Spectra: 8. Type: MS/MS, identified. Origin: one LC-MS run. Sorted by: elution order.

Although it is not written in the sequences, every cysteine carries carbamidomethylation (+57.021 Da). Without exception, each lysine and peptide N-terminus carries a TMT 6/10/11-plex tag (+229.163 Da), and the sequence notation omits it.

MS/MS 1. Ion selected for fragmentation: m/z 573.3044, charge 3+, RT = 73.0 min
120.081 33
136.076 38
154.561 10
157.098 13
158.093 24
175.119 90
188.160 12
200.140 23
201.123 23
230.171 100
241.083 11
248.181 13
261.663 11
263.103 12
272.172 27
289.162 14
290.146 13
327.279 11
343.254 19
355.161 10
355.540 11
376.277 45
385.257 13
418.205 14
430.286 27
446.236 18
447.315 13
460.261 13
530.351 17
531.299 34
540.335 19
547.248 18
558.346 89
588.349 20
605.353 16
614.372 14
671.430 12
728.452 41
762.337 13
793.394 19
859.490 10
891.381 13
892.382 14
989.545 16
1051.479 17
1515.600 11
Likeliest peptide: LSQIGVENTEENR
How sure: high
Other possibilities: none in contention
Error: +4.0 ppm
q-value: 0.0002
Protein match: Fructose-bisphosphate aldolase C (Aldoc, P05063)
Residues: 44-56
Order not shown by the fragments: N8-T9
Fragment assignments:
120.081 33 none
136.076 38 none
154.561 10 none
157.098 13 none
158.093 24 y1-NH3+
175.119 90 y1+
188.160 12 none
200.140 23 none
201.123 23 none
230.171 100 intact tag
241.083 11 none
248.181 13 none
261.663 11 none
263.103 12 none
272.172 27 none
289.162 14 y2+
290.146 13 none
327.279 11 none
343.254 19 b1+
355.161 10 none
355.540 11 none
376.277 45 none
385.257 13 none
418.205 14 y3+
430.286 27 b2+
446.236 18 none
447.315 13 none
460.261 13 none
530.351 17 a3+
531.299 34 none
540.335 19 b3-H2O+
547.248 18 y4+
558.346 89 b3+
588.349 20 none
605.353 16 none
614.372 14 none
671.430 12 b4+
728.452 41 b5+
762.337 13 y6+
793.394 19 none
859.490 10 none
891.381 13 y7+
892.382 14 y7+ 13C
989.545 16 none
1051.479 17 none
1515.600 11 none

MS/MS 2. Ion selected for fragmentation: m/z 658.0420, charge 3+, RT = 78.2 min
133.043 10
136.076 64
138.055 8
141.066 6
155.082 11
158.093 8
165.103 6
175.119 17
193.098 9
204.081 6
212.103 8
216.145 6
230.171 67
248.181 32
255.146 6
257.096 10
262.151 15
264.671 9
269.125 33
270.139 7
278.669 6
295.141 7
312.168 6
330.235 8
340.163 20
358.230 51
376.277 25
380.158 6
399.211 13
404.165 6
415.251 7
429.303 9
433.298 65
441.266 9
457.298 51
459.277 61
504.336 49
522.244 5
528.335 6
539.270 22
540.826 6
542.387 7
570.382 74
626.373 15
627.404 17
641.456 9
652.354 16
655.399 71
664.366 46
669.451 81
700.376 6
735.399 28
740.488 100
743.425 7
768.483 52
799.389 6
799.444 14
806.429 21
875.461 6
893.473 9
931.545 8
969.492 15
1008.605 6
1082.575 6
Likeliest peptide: QVLVAPGNAGTACAGK
How sure: high
Other possibilities: none in contention
Error: +3.3 ppm
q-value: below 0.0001
Protein match: Trifunctional purine biosynthetic protein adenosine-3 (Gart, Q64737)
Residues: 29-44
Order not shown by the fragments: P6-N8, G10-T11
Fragment assignments:
133.043 10 immonium C(cam)
136.076 64 none
138.055 8 none
141.066 6 none
155.082 11 internal PG
158.093 8 none
165.103 6 none
175.119 17 none
193.098 9 none
204.081 6 none
212.103 8 none
216.145 6 none
230.171 67 intact tag
248.181 32 none
255.146 6 none
257.096 10 none
262.151 15 none
264.671 9 none
269.125 33 internal PGN
270.139 7 none
278.669 6 none
295.141 7 none
312.168 6 none
330.235 8 a1+
340.163 20 internal APGN
358.230 51 b1+
376.277 25 y1+
380.158 6 none
399.211 13 none
404.165 6 none
415.251 7 none
429.303 9 a2+
433.298 65 y2+
441.266 9 none
457.298 51 b2+
459.277 61 none
504.336 49 y3+
522.244 5 none
528.335 6 none
539.270 22 none
540.826 6 none
542.387 7 a3+
570.382 74 b3+
626.373 15 none
627.404 17 none
641.456 9 a4+
652.354 16 none
655.399 71 none
664.366 46 y4+
669.451 81 b4+
700.376 6 none
735.399 28 y5+
740.488 100 b5+
743.425 7 none
768.483 52 none
799.389 6 none
799.444 14 none
806.429 21 none
875.461 6 y7-H2O+
893.473 9 y7+
931.545 8 none
969.492 15 none
1008.605 6 b8+
1082.575 6 none

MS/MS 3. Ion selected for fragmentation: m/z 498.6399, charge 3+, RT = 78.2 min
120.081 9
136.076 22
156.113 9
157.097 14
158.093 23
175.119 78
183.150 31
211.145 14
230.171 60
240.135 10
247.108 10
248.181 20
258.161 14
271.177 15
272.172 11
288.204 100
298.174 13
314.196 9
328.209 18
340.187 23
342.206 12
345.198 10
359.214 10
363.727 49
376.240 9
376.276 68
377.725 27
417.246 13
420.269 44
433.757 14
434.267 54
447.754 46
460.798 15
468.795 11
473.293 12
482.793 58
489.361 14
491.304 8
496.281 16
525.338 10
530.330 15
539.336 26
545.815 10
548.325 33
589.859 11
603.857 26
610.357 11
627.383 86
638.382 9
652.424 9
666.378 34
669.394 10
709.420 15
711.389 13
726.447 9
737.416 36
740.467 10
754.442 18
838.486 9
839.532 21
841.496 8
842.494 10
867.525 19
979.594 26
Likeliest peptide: ERPAAIPIEIR
How sure: high
Other possibilities: none in contention
Error: +3.4 ppm
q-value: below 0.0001
Protein match: Serine/threonine-protein kinase 38-like (Stk38l, Q7TSE6)
Residues: 393-403
Order not shown by the fragments: P3-A4
Fragment assignments:
120.081 9 none
136.076 22 none
156.113 9 none
157.097 14 none
158.093 23 y1-NH3+
175.119 78 y1+
183.150 31 internal IP-CO
211.145 14 internal IP
230.171 60 intact tag
240.135 10 internal PAA
247.108 10 none
248.181 20 none
258.161 14 b2++
271.177 15 y2-NH3+
272.172 11 none
288.204 100 y2+
298.174 13 b3-NH3++
314.196 9 y5++
328.209 18 none
340.187 23 internal PIE
342.206 12 b4++
345.198 10 none
359.214 10 b1+
363.727 49 none
376.240 9 none
376.276 68 none
377.725 27 b5++
417.246 13 y3+
420.269 44 none
433.757 14 none
434.267 54 b6++
447.754 46 none
460.798 15 none
468.795 11 none
473.293 12 none
482.793 58 b7++
489.361 14 none
491.304 8 none
496.281 16 none
525.338 10 none
530.330 15 y4+
539.336 26 b8++
545.815 10 none
548.325 33 none
589.859 11 none
603.857 26 b9++
610.357 11 y5-NH3+
627.383 86 y5+
638.382 9 none
652.424 9 none
666.378 34 b4-NH3+
669.394 10 none
709.420 15 none
711.389 13 none
726.447 9 a5+
737.416 36 b5-NH3+
740.467 10 y6+
754.442 18 b5+
838.486 9 none
839.532 21 a6+
841.496 8 none
842.494 10 none
867.525 19 b6+
979.594 26 y9+

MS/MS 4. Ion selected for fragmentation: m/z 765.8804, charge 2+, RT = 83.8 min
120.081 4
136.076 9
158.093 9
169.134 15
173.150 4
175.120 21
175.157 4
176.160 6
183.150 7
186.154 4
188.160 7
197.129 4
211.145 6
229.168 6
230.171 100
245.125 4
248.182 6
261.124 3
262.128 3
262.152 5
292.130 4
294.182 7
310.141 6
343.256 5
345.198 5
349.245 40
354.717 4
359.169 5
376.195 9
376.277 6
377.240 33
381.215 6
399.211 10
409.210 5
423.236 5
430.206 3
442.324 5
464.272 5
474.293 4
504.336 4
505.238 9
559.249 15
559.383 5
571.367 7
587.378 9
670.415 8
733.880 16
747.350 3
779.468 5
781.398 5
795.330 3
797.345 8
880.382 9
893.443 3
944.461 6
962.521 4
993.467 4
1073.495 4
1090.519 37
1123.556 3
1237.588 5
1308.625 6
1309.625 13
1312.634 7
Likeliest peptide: FPLM(ox)YEENSR
How sure: high
Other possibilities: none in contention
Error: +4.9 ppm
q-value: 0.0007
Protein match: Secretogranin-2 (Scg2, Q03517)
Residues: 168-177
Order not shown by the fragments: Y5-E6
Fragment assignments:
120.081 4 immonium F
136.076 9 immonium Y
158.093 9 y1-NH3+
169.134 15 none
173.150 4 none
175.120 21 y1+
175.157 4 none
176.160 6 none
183.150 7 none
186.154 4 none
188.160 7 none
197.129 4 none
211.145 6 none
229.168 6 none
230.171 100 intact tag
245.125 4 y2-NH3+
248.182 6 none
261.124 3 none
262.128 3 none
262.152 5 y2+
292.130 4 none
294.182 7 none
310.141 6 none
343.256 5 none
345.198 5 none
349.245 40 a1+
354.717 4 none
359.169 5 y3-NH3+
376.195 9 y3+
376.277 6 none
377.240 33 b1+
381.215 6 none
399.211 10 none
409.210 5 none
423.236 5 none
430.206 3 none
442.324 5 none
464.272 5 none
474.293 4 b2+
504.336 4 none
505.238 9 y4+
559.249 15 none
559.383 5 a3+
571.367 7 none
587.378 9 b3+
670.415 8 b4-CH4SO+
733.880 16 parent-CH4SO++
747.350 3 none
779.468 5 none
781.398 5 none
795.330 3 none
797.345 8 y6+
880.382 9 y7-CH4SO+
893.443 3 none
944.461 6 none
962.521 4 b6-CH4SO+
993.467 4 y8-CH4SO+
1073.495 4 none
1090.519 37 y9-CH4SO+
1123.556 3 none
1237.588 5 none
1308.625 6 none
1309.625 13 none
1312.634 7 none

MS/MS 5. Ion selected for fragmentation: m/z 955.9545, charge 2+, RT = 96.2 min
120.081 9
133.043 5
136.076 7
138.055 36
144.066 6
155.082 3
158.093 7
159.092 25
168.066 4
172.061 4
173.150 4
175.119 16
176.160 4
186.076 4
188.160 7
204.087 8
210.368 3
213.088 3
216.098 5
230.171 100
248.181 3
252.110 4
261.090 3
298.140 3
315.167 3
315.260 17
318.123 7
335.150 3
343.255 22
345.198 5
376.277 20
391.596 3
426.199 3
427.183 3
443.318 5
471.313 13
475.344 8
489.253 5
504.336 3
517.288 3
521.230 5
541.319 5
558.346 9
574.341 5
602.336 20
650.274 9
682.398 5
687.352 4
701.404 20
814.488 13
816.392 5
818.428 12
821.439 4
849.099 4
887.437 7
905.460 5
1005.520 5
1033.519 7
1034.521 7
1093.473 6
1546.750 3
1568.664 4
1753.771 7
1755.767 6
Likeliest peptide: LQSMESQVEEWCR
How sure: high
Other possibilities: none in contention
Error: +4.1 ppm
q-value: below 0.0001
Protein match: Spectrin beta chain (Sptbn4, Q8VIE5)
Residues: 1448-1460
Order not shown by the fragments: M4-E5, V8-E9
Fragment assignments:
120.081 9 none
133.043 5 immonium C(cam)
136.076 7 none
138.055 36 none
144.066 6 none
155.082 3 none
158.093 7 y1-NH3+
159.092 25 immonium W
168.066 4 none
172.061 4 none
173.150 4 none
175.119 16 y1+
176.160 4 none
186.076 4 none
188.160 7 none
204.087 8 none
210.368 3 none
213.088 3 none
216.098 5 none
230.171 100 intact tag
248.181 3 none
252.110 4 none
261.090 3 none
298.140 3 none
315.167 3 internal SQV
315.260 17 a1+
318.123 7 y2-NH3+
335.150 3 y2+
343.255 22 b1+
345.198 5 none
376.277 20 none
391.596 3 none
426.199 3 none
427.183 3 none
443.318 5 a2+
471.313 13 b2+
475.344 8 none
489.253 5 none
504.336 3 none
517.288 3 none
521.230 5 y3+
541.319 5 b3-NH3+
558.346 9 b3+
574.341 5 none
602.336 20 none
650.274 9 y4+
682.398 5 none
687.352 4 none
701.404 20 none
814.488 13 none
816.392 5 none
818.428 12 b5+
821.439 4 none
849.099 4 none
887.437 7 none
905.460 5 b6+
1005.520 5 a7+
1033.519 7 b7+
1034.521 7 b7+ 13C
1093.473 6 y8+
1546.750 3 none
1568.664 4 none
1753.771 7 none
1755.767 6 none

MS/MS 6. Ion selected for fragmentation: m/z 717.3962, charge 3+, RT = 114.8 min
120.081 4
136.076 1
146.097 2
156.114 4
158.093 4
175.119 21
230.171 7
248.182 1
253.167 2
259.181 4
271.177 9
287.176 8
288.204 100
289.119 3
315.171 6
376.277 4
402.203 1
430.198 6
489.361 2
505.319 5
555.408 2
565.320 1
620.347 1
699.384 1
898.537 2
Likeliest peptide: TYAFSENPLPTVEIAIR
How sure: fairly high
Other possibilities: none in contention
Error: +2.1 ppm
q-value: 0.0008
Protein match: SWI/SNF-related matrix-associated actin-dependent regulator of chromatin subfamily B member 1 (Smarcb1, Q9Z0H3)
Residues: 325-341
Order not shown by the fragments: T1-A3, F4-L9, P10-A15
Fragment assignments:
120.081 4 immonium F
136.076 1 immonium Y
146.097 2 none
156.114 4 none
158.093 4 y1-NH3+
175.119 21 y1+
230.171 7 intact tag
248.182 1 none
253.167 2 none
259.181 4 none
271.177 9 y2-NH3+
287.176 8 none
288.204 100 y2+
289.119 3 none
315.171 6 none
376.277 4 none
402.203 1 none
430.198 6 none
489.361 2 none
505.319 5 none
555.408 2 none
565.320 1 b3+
620.347 1 none
699.384 1 none
898.537 2 y8+

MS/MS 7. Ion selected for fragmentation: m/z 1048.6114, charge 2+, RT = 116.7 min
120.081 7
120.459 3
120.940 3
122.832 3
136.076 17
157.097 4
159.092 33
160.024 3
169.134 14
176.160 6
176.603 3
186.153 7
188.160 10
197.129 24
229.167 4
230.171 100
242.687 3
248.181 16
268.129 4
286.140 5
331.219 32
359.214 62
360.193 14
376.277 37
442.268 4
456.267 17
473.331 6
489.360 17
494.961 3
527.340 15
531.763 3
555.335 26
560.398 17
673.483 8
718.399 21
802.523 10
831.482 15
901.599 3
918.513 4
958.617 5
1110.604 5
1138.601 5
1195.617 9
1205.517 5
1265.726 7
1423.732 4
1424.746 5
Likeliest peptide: EPVYLSGYGVELAIK
How sure: high
Other possibilities: none in contention
Error: +5.3 ppm
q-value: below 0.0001
Protein match: UDP-glucose:glycoprotein glucosyltransferase 1 (Uggt1, Q6P5E4)
Residues: 237-251
Order not shown by the fragments: G7-Y8
Fragment assignments:
120.081 7 none
120.459 3 none
120.940 3 none
122.832 3 none
136.076 17 immonium Y
157.097 4 internal GV
159.092 33 none
160.024 3 none
169.134 14 internal PV-CO
176.160 6 none
176.603 3 none
186.153 7 none
188.160 10 none
197.129 24 internal PV
229.167 4 none
230.171 100 intact tag
242.687 3 none
248.181 16 none
268.129 4 internal GVE-H2O
286.140 5 internal GVE
331.219 32 a1+
359.214 62 b1+
360.193 14 internal PVY
376.277 37 y1+
442.268 4 none
456.267 17 b2+
473.331 6 none
489.360 17 y2+
494.961 3 none
527.340 15 a3+
531.763 3 none
555.335 26 b3+
560.398 17 y3+
673.483 8 y4+
718.399 21 b4+
802.523 10 y5+
831.482 15 b5+
901.599 3 y6+
918.513 4 b6+
958.617 5 y7+
1110.604 5 a8+
1138.601 5 b8+
1195.617 9 b9+
1205.517 5 none
1265.726 7 y10+
1423.732 4 b11+
1424.746 5 b11+ 13C

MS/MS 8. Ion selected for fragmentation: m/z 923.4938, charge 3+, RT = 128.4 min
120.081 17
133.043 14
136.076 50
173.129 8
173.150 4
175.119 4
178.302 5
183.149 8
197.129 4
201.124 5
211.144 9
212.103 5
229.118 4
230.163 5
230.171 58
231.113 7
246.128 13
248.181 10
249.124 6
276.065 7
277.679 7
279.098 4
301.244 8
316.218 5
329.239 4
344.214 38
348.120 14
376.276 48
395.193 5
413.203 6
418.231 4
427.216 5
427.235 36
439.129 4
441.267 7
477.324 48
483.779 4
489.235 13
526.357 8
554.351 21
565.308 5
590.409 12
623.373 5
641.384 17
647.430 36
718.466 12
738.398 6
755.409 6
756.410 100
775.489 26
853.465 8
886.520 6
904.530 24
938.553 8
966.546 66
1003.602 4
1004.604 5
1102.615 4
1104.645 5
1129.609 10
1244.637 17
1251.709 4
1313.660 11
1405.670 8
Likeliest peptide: NPLSDPLYDCIFTVEGAGLTK
How sure: high
Other possibilities: none in contention
Error: +3.2 ppm
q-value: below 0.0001
Protein match: Protein-glutamine gamma-glutamyltransferase 2 (Tgm2, P21981)
Residues: 610-630
Order not shown by the fragments: C10-I11
Fragment assignments:
120.081 17 immonium F
133.043 14 immonium C(cam)
136.076 50 immonium Y
173.129 8 internal LS-CO
173.150 4 none
175.119 4 none
178.302 5 none
183.149 8 internal PL-CO
197.129 4 none
201.124 5 internal LS
211.144 9 internal PL
212.103 5 none
229.118 4 internal VE
230.163 5 y2-H2O++
230.171 58 intact tag
231.113 7 internal FT-H2O
246.128 13 none
248.181 10 none
249.124 6 internal FT
276.065 7 internal DC
277.679 7 none
279.098 4 internal YD
301.244 8 none
316.218 5 a1+
329.239 4 none
344.214 38 b1+
348.120 14 none
376.276 48 y1+
395.193 5 none
413.203 6 internal PLSD
418.231 4 none
427.216 5 none
427.235 36 none
439.129 4 internal YDC
441.267 7 b2+
477.324 48 y2+
483.779 4 none
489.235 13 internal DPLY
526.357 8 a3+
554.351 21 b3+
565.308 5 none
590.409 12 y3+
623.373 5 b4-H2O+
641.384 17 b4+
647.430 36 y4+
718.466 12 y5+
738.398 6 b5-H2O+
755.409 6 none
756.410 100 b5+
775.489 26 y6+
853.465 8 b6+
886.520 6 y7-H2O+
904.530 24 y7+
938.553 8 a7+
966.546 66 b7+
1003.602 4 y8+
1004.604 5 none
1102.615 4 none
1104.645 5 y9+
1129.609 10 b8+
1244.637 17 b9+
1251.709 4 y10+
1313.660 11 none
1405.670 8 none

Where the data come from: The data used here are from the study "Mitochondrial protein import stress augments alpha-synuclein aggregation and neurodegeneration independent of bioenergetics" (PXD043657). The sample derives from Mus musculus. Sample conditions: material: spinal cord, Triton X-100 insoluble fraction; extract: 0.5% Triton X-100 insoluble fraction. The enzyme used for digestion was trypsin. The measurements were made on Orbitrap Fusion Lumos.